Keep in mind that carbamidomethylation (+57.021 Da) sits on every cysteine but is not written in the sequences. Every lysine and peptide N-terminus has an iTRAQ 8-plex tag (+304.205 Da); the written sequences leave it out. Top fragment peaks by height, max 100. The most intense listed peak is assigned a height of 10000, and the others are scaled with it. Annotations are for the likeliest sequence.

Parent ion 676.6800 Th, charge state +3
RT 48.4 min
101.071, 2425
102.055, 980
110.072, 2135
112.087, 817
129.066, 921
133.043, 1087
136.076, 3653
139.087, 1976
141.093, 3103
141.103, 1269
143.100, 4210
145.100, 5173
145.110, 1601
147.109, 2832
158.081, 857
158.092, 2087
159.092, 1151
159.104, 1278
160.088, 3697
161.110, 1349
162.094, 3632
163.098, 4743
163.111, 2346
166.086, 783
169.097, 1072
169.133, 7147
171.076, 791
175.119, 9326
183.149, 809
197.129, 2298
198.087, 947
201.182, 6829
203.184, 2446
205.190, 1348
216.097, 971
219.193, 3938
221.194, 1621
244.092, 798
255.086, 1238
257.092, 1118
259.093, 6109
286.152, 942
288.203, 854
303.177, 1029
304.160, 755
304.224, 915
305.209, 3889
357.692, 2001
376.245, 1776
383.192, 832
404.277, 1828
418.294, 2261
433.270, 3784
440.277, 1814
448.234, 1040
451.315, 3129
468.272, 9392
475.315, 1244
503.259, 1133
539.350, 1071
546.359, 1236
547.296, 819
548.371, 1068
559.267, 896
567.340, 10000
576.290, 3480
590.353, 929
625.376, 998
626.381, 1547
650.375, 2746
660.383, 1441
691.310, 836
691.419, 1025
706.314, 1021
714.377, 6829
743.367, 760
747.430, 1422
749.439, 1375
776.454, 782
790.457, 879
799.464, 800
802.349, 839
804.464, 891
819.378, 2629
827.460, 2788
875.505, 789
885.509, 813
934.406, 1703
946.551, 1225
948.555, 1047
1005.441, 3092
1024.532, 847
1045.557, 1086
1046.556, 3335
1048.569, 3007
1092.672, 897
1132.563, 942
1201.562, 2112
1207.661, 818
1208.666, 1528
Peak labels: 175.119 [y1]; 288.203 [y2]; 448.234 [y3]; 576.290 [y4]; 691.310 [y5]; 819.378 [y6]; 934.406 [y7]; 1005.441 [y8]; 1201.562 [y10]; 468.272 [b1]; 567.340 [b2]; 714.377 [b3]; 827.460 [b4]; 158.092 [y1-17]; 559.267 [y4-17]; 802.349 [y6-17]; 440.277 [a1]; 539.350 [a2]; 799.464 [a4]; 383.192 [internal PVAD]; 101.071 [Imm-Q]; 112.087 [Imm-R-17]; 133.043 [Imm-C(cam)]; 136.076 [Imm-Y]
Likeliest peptide: YVM(ox)LPVADQDQCIR [0.99]
Molecular formula: C80[13C]7H142N23[15N]O27S2; Theoretical neutral mass: 2027.0123 Da; Explained intensity: 33%; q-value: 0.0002; Protein match: Haptoglobin (HP, P00738); Protein positions: 298-311; Organism: Homo sapiens; Neutral mass: 2027.018 Da

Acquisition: Species sampled: Homo sapiens. Recorded for this sample: material: uterosacral ligament connective tissue. Enzymatic digestion was performed using trypsin. The peptides were measured on Q Exactive.